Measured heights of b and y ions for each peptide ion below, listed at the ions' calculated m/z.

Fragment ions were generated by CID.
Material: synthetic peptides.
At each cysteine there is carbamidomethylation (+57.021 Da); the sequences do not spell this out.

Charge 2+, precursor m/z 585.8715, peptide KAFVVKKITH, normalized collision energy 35
1. 200.139 30 (b2)
2. 257.124 140 (y2)
3. 347.208 60 (b3)
4. 363.237 20 (y6++)
5. 370.208 80 (y3)
6. 401.271 50 (b7++)
7. 412.771 50 (y7++)
8. 446.276 150 (b4)
9. 457.813 120 (b8++)
10. 486.305 490 (y8++)
11. 498.303 230 (y4)
12. 508.337 160 (b9++)
13. 521.824 999 (y9++)
14. 545.345 270 (b5)
15. 626.398 320 (y5)
16. 673.440 170 (b6)
17. 725.467 500 (y6)
18. 801.535 150 (b7)
19. 824.535 220 (y7)
20. 914.619 250 (b8)
21. 971.604 250 (y8)
22. 1015.666 509 (b9)
23. 1042.641 170 (y9)

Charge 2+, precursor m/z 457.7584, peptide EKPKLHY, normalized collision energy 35
1. 182.081 80 (y1)
2. 242.150 10 (b4++)
3. 258.145 20 (b2)
4. 319.140 60 (y2)
5. 329.190 40 (y5++)
6. 355.198 10 (b3)
7. 367.221 250 (b6++)
8. 393.237 370 (y6++)
9. 432.224 50 (y3)
10. 483.293 10 (b4)
11. 560.319 60 (y4)
12. 596.377 20 (b5)
13. 657.372 999 (y5)
14. 733.436 80 (b6)

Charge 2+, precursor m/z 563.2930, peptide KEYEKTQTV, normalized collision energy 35
1. 219.134 90 (y2)
2. 258.145 220 (b2)
3. 275.629 20 (b4++)
4. 288.671 30 (y5++)
5. 347.193 30 (y3)
6. 421.208 160 (b3)
7. 434.724 10 (y7++)
8. 448.240 40 (y4)
9. 454.230 130 (b7++)
10. 499.245 70 (y8++)
11. 504.753 200 (b8++)
12. 550.251 210 (b4)
13. 576.335 200 (y5)
14. 678.346 380 (b5)
15. 705.378 170 (y6)
16. 779.393 110 (b6)
17. 868.441 999 (y7)
18. 907.452 460 (b7)
19. 997.484 879 (y8)
20. 1008.500 30 (b8)

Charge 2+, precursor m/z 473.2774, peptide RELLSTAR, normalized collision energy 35
1. 175.119 729 (y1)
2. 246.156 50 (y2)
3. 286.151 150 (b2)
4. 330.706 80 (y6++)
5. 347.204 80 (y3)
6. 399.235 150 (b3)
7. 434.236 190 (y4)
8. 512.319 330 (b4)
9. 547.320 220 (y5)
10. 599.351 170 (b5)
11. 660.404 709 (y6)
12. 700.399 370 (b6)
13. 771.436 999 (b7)
14. 789.446 739 (y7)

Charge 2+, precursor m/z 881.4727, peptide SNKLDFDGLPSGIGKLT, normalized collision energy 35
1. 330.177 40 (b3)
2. 361.245 20 (y3)
3. 386.732 10 (y8++)
4. 418.266 110 (y4)
5. 443.261 80 (b4)
6. 529.298 10 (y11++)
7. 531.350 10 (y5)
8. 558.288 160 (b5)
9. 588.372 40 (y6)
10. 616.301 20 (b12++)
11. 660.346 10 (y13++)
12. 672.843 20 (b13++)
13. 675.404 40 (y7)
14. 701.354 10 (b14++)
15. 705.357 130 (b6)
16. 716.888 10 (y14++)
17. 765.402 160 (b15++)
18. 772.456 999 (y8)
19. 780.935 270 (y15++)
20. 820.384 450 (b7)
21. 821.944 789 (b16++)
22. 837.957 50 (y16++)
23. 942.562 539 (y10)
24. 990.489 629 (b9)
25. 1057.589 120 (y11)
26. 1087.542 20 (b10)
27. 1174.574 80 (b11)
28. 1204.657 220 (y12)
29. 1231.595 30 (b12)
30. 1319.684 190 (y13)
31. 1344.679 190 (b13)
32. 1401.701 60 (b14)
33. 1432.768 110 (y14)
34. 1529.796 10 (b15)

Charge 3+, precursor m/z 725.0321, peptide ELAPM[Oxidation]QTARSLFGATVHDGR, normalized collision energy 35
1. 232.140 131 (y2)
2. 242.617 24 (y4++)
3. 243.134 48 (b2)
4. 292.151 24 (y5++)
5. 314.171 107 (b3)
6. 342.675 59 (y6++)
7. 347.167 71 (y3)
8. 378.193 36 (y7++)
9. 406.704 83 (y8++)
10. 411.224 48 (b4)
11. 480.238 178 (y9++)
12. 484.226 262 (y4)
13. 507.755 95 (b9++)
14. 536.780 24 (y10++)
15. 551.271 83 (b10++)
16. 558.259 24 (b5)
17. 580.296 83 (y11++)
18. 583.295 214 (y5)
19. 607.814 83 (b11++)
20. 658.347 274 (y12++)
21. 681.348 131 (b12++)
22. 684.342 226 (y6)
23. 686.318 48 (b6)
24. 693.865 297 (y13++)
25. 709.858 143 (b13++)
26. 744.389 119 (y14++)
27. 745.377 48 (b14++)
28. 755.379 95 (y7)
29. 787.365 95 (b7)
30. 795.901 59 (b15++)
31. 808.419 95 (y15++)
32. 812.401 381 (y8)
33. 858.403 24 (b8)
34. 881.936 36 (y16++)
35. 913.965 83 (b17++)
36. 930.463 999 (y17++)
37. 959.469 405 (y9)
38. 965.981 381 (y18++)
39. 971.478 321 (b18++)
40. 999.989 36 (b19++)
41. 1014.504 24 (b9)
42. 1022.523 83 (y19++)
43. 1072.553 12 (y10)
44. 1159.585 12 (y11)
45. 1214.620 24 (b11)
46. 1361.688 12 (b12)

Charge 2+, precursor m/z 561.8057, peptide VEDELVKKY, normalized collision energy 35
1. 182.081 22 (y1)
2. 229.118 89 (b2)
3. 438.271 178 (y3)
4. 447.750 999 (y7++)
5. 471.269 155 (b8++)
6. 894.493 178 (y7)
7. 941.530 44 (b8)

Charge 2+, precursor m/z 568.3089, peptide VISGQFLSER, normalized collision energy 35
1. 175.119 50 (y1)
2. 213.160 240 (b2)
3. 300.192 90 (b3)
4. 304.162 60 (y2)
5. 326.177 20 (y5++)
6. 391.194 200 (y3)
7. 462.233 130 (y8++)
8. 485.272 50 (b5)
9. 504.278 100 (y4)
10. 518.775 80 (y9++)
11. 632.340 60 (b6)
12. 651.346 140 (y5)
13. 745.424 100 (b7)
14. 779.405 40 (y6)
15. 832.456 10 (b8)
16. 836.426 110 (y7)
17. 923.458 999 (y8)
18. 961.499 40 (b9)

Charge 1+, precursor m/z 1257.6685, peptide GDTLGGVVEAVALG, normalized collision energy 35
1. 699.367 20 (b8)
2. 828.410 20 (b9)
3. 899.447 90 (b10)
4. 998.515 320 (b11)
5. 1069.552 470 (b12)
6. 1182.636 999 (b13)

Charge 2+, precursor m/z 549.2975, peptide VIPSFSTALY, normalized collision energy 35
1. 182.081 370 (y1)
2. 213.160 210 (b2)
3. 295.165 180 (y2)
4. 310.213 20 (b3)
5. 366.202 80 (y3)
6. 397.245 20 (b4)
7. 467.250 290 (y4)
8. 554.282 60 (y5)
9. 631.345 250 (b6)
10. 701.350 40 (y6)
11. 732.393 100 (b7)
12. 788.383 20 (y7)
13. 803.430 280 (b8)
14. 885.435 529 (y8)
15. 916.514 999 (b9)
16. 998.519 30 (y9)